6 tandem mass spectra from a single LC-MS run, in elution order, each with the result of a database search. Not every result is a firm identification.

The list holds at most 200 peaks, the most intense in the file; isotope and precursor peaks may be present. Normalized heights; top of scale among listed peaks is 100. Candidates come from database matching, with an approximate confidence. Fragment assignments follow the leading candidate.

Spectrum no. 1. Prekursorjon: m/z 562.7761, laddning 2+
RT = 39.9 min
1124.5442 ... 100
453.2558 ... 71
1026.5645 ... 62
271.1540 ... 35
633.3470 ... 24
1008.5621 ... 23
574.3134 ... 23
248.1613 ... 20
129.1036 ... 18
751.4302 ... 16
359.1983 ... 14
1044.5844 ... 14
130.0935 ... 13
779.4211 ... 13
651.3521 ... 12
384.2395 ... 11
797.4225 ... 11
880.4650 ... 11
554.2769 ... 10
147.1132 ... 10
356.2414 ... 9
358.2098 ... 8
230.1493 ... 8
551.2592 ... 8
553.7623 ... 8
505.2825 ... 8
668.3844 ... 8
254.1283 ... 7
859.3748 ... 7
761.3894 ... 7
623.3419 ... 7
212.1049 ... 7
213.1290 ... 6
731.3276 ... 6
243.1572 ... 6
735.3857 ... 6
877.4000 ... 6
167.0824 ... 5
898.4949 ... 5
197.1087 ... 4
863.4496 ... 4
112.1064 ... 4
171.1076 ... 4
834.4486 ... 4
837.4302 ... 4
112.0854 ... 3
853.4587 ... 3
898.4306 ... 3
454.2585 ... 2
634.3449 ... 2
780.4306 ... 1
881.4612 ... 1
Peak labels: 147.1132 = y1 +K; 248.1613 = y2 +T; 574.3134 = y5 +PTQ; 271.1540 = b3 +GGR; 384.2395 = b4 +L; 877.4000 = b8; 129.1036 = y1-H2O; 230.1493 = y2-H2O; 358.2098 = y3-H2O; 359.1983 = y3-NH3; 254.1283 = b3-NH3; 453.2558 = b5-H3PO4; 651.3521 = b7-H3PO4; 731.3276 = b7-H2O; 779.4211 = b8-H3PO4; 859.3748 = b8-H2O; 880.4650 = b9-H3PO4; 243.1572 = a3; 356.2414 = a4; 553.7623 = precursor-H2O++; 554.2769 = precursor-NH3++; 454.2585 = b5-H3PO4 M+1; 780.4306 = b8-H3PO4 M+1; 881.4612 = b9-H3PO4 M+1
Candidates:
* GGRLS[+79.9663]PTQTK - almost certain, 99%
Mods: phosphorylation on S5; Error: -0.9 ppm; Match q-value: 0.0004; Order taken from the database: G1-R3, P6-Q8

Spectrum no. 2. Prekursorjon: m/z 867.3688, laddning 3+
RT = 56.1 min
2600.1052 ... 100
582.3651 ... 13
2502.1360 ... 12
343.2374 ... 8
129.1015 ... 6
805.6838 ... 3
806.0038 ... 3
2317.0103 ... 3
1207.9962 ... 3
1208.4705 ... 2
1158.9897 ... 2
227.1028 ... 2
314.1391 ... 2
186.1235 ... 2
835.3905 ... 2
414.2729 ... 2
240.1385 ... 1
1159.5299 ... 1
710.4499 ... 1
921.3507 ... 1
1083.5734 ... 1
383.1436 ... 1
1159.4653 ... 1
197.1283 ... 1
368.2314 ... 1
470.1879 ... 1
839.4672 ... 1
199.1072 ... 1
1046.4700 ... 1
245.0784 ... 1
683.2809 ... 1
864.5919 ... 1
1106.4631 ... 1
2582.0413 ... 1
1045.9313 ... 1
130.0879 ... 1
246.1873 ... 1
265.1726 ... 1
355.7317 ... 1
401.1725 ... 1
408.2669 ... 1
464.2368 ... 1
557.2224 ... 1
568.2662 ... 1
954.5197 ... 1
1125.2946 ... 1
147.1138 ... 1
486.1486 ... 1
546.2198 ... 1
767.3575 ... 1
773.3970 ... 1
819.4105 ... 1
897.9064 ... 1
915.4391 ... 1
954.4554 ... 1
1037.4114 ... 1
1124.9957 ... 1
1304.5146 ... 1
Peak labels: 147.1138 = y1 +K; 343.2374 = y3 +PV; 414.2729 = y4 +A; 582.3651 = y6 +PA; 710.4499 = y7 +K; 355.7317 = y7++; 954.5197 = y9 +DE; 1083.5734 = y10 +E; 1159.4653 = y22++; 1207.9962 = y23++ +P; 186.1235 = b2 +GK; 129.1015 = y1-H2O; 130.0879 = y1-NH3; 2317.0103 = y23-H3PO4; 1158.9897 = y23-H3PO4++; 568.2662 = b6-H3PO4; 1304.5146 = b14-H3PO4; 2600.1052 = precursor; 368.2314 = internal KPAA
Candidates:
* GKPESS[+79.9663]SSSSGDESDEDEKPAAPVK - less likely, 15%
* GKPESSS[+79.9663]SSSGDESDEDEKPAAPVK - less likely, 15%
* GKPES[+79.9663]SSSSSGDESDEDEKPAAPVK - less likely, 15%
* GKPESSSSSSGDES[+79.9663]DEDEKPAAPVK - less likely, 10%

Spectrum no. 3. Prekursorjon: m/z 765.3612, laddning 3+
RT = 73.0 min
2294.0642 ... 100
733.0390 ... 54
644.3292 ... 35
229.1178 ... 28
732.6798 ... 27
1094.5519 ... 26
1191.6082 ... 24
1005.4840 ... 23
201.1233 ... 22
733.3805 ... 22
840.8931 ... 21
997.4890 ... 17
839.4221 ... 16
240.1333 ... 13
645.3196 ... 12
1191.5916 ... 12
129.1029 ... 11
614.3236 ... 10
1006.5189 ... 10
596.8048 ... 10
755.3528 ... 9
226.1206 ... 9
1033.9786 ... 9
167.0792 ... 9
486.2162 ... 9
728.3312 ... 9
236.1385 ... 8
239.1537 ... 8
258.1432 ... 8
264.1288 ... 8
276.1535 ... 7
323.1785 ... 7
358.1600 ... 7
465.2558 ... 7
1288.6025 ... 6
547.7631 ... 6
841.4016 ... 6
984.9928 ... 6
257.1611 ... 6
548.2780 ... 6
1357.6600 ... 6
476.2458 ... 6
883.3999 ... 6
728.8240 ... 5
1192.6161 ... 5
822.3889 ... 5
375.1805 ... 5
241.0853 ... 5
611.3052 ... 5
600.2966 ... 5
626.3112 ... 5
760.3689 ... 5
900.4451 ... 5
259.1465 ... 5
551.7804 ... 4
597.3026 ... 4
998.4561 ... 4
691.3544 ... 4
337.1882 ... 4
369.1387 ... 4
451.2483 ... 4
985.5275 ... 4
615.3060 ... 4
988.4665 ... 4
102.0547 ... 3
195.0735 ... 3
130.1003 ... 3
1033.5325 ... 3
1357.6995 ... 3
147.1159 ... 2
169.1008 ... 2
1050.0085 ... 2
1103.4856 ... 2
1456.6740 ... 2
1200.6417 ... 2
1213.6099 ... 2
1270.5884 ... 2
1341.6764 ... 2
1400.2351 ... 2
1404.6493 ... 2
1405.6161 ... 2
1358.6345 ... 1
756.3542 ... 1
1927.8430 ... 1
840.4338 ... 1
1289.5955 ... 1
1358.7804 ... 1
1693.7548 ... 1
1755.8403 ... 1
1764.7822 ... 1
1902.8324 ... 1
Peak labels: 147.1159 = y1 +K; 276.1535 = y2 +E; 476.2458 = y4 +AE; 644.3292 = y6 +PA; 900.4451 = y8 +QQ; 997.4890 = y9 +P; 1094.5519 = y10 +P; 1191.6082 = y11 +P; 728.3312 = y13++ +PS[+79.9663]; 840.8931 = y15++ +PQ; 229.1178 = b2 +VE; 358.1600 = b3 +E; 486.2162 = b4 +Q; 614.3236 = b5 +K; 839.4221 = b7 +PQ; 1103.4856 = b9 +PS[+79.9663]; 129.1029 = y1-H2O; 258.1432 = y2-H2O; 626.3112 = y6-H2O; 755.3528 = y7-NH3; 883.3999 = y8-NH3; 1357.6600 = y13-H3PO4; 822.3889 = b7-NH3; 1005.4840 = b9-H3PO4; 551.7804 = b10-H3PO4++; 600.2966 = b11-H3PO4++; 201.1233 = a2; 2294.0642 = precursor; 226.1206 = internal PQ; 240.1333 = internal PAA; 257.1611 = internal QK; 102.0547 = imm. E; 756.3542 = y7-NH3 M+1; 841.4016 = y15++ M+1; 1192.6161 = y11 M+1
Candidates:
* VEEQKPQPS[+79.9663]PPPQQPAAEEK - almost certain, 99%
Mods: phosphorylation on S9; Error: -0.4 ppm; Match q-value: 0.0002; Order taken from the database: V1-E2, P6-Q7, P8-S9, P15-A16, A17-E18

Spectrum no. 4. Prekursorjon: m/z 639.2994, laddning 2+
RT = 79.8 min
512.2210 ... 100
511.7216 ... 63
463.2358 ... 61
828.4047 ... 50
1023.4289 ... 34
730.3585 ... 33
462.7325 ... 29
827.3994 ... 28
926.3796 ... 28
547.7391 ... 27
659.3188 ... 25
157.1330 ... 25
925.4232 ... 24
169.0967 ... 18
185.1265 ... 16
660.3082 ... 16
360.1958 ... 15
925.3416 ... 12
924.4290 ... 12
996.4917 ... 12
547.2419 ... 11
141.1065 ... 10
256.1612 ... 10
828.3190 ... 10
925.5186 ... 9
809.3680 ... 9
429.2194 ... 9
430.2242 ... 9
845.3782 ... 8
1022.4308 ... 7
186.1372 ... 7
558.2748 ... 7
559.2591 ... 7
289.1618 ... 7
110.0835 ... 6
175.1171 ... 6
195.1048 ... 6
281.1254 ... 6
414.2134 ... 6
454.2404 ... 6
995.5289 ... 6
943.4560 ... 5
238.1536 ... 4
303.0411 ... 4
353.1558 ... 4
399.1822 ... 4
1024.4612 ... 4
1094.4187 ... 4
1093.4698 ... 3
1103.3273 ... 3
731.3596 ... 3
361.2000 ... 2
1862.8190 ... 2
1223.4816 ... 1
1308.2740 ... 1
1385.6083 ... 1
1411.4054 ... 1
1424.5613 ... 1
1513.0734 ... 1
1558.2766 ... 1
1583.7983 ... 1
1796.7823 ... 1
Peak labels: 175.1171 = y1 +R; 289.1618 = y3 +GG; 360.1958 = y4 +A; 828.3190 = y8; 1022.4308 = y10 +PP; 511.7216 = y10++; 1093.4698 = y11 +A; 547.2419 = y11++; 185.1265 = b2 +AI; 256.1612 = b3 +A; 429.2194 = y5-H3PO4; 659.3188 = y7-H3PO4; 730.3585 = y8-H3PO4; 827.3994 = y9-H3PO4; 462.7325 = y10-H3PO4++; 238.1536 = b3-H2O; 157.1330 = a2; 361.2000 = y4 M+1; 731.3596 = y8-H3PO4 M+1
Candidates:
* AIAPPATES[+79.9663]AGGR - highly likely, 90%
* AIAPPAT[+79.9663]ESAGGR - less likely, 5%
Mods: phosphorylation on S9; Error: +2.3 ppm; Order taken from the database: A1-I2, A6-S9

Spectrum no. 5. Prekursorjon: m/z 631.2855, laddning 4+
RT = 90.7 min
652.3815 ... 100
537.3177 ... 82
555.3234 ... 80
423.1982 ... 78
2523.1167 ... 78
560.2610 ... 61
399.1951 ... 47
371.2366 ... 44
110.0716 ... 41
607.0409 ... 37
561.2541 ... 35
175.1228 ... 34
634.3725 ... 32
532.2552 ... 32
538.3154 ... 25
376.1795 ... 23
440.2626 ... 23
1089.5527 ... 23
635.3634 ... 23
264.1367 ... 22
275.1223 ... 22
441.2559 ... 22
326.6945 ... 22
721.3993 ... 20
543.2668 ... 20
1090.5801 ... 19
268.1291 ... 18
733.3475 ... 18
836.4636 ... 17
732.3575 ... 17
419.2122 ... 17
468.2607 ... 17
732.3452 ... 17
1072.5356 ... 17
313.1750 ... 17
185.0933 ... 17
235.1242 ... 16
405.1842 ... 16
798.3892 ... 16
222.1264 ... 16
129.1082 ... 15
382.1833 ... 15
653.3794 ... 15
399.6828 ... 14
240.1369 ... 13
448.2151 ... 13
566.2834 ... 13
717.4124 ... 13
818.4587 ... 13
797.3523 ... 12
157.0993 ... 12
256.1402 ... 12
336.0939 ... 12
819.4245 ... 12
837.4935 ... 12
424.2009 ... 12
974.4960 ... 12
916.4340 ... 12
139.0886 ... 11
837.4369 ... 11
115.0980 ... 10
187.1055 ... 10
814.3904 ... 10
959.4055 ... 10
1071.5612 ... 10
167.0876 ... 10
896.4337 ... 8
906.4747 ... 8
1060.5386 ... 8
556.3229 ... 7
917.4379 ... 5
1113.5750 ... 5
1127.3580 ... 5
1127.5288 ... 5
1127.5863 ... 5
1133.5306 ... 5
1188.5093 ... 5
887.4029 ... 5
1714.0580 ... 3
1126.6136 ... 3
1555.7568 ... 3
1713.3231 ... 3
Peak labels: 175.1228 = y1 +R; 371.2366 = y3 +PV; 555.3234 = y5 +PS; 652.3815 = y6 +P; 326.6945 = y6++; 916.4340 = y8 +PS[+79.9663]; 814.3904 = y16++; 543.2668 = y16+++; 185.0933 = b2 +[+42.0106]-AA; 423.1982 = b4 +TH; 560.2610 = b5 +H; 440.2626 = y4-H2O; 441.2559 = y4-NH3; 537.3177 = y5-H2O; 634.3725 = y6-H2O; 635.3634 = y6-NH3; 721.3993 = y7-H3PO4; 818.4587 = y8-H3PO4; 1089.5527 = y11-H3PO4; 268.1291 = b3-H2O; 405.1842 = b4-H2O; 399.1951 = b8-H3PO4++; 157.0993 = a2; 336.0939 = internal PAS[+79.9663]; 110.0716 = imm. H; 424.2009 = b4 M+1; 556.3229 = y5 M+1; 653.3794 = y6 M+1; 917.4379 = y8 M+1
Candidates:
* [+42.0106]-AATHHPAS[+79.9663]PTGGKPSSPS[+79.9663]PPSPVR - about even, 55%
* [+42.0106]-AATHHPAS[+79.9663]PTGGKPSS[+79.9663]PSPPSPVR - less likely, 10%
* [+42.0106]-AATHHPASPTGGKPSS[+79.9663]PS[+79.9663]PPSPVR - less likely, 10%
* [+42.0106]-AATHHPAS[+79.9663]PTGGKPS[+79.9663]SPSPPSPVR - less likely, 5%

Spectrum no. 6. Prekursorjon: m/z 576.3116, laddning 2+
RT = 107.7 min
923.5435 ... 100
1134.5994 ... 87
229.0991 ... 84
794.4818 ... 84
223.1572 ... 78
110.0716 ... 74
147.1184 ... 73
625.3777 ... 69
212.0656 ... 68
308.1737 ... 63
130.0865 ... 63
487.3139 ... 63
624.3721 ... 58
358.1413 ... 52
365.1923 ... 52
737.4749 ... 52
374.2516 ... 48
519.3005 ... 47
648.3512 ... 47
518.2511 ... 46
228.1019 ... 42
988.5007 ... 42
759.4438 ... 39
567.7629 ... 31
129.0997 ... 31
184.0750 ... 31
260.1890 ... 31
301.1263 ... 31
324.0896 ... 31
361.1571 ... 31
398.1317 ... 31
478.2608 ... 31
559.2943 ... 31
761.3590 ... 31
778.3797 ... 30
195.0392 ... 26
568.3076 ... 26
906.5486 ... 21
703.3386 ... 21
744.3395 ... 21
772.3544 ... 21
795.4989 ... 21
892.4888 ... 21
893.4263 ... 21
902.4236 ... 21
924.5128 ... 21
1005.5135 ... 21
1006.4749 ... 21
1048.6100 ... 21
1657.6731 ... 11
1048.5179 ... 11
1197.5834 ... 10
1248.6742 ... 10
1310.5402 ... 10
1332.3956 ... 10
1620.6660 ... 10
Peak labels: 624.3721 = y5; 737.4749 = y6 +I; 794.4818 = y7 +G; 923.5435 = y8 +E; 519.3005 = y9++ +N; 229.0991 = b2 +NN; 358.1413 = b3 +E; 778.3797 = b7; 1005.5135 = b9 +NL; 130.0865 = y1-NH3; 212.0656 = b2-NH3; 398.1317 = b4-NH3; 761.3590 = b7-NH3; 988.5007 = b9-NH3; 308.1737 = internal GIH; 110.0716 = imm. H
Candidates:
* NNEGIHINLK - almost certain, 99%
Mods: none; Error: -0.7 ppm; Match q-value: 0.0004; Order taken from the database: H6-I7, N8-L9

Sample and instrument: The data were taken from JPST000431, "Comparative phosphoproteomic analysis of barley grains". The study asks how abscisic acid signalling through protein phosphorylation changes during after-ripening, when barley seed dormancy is lost. Phosphoproteomes of embryos from barley grains were compared. Conditions of this sample: organism: Hordeum vulgare; material: seed embryo; extract: phosphopeptide enrichment (HAMMOC). Digestion: trypsin. Instrument = TripleTOF 5600.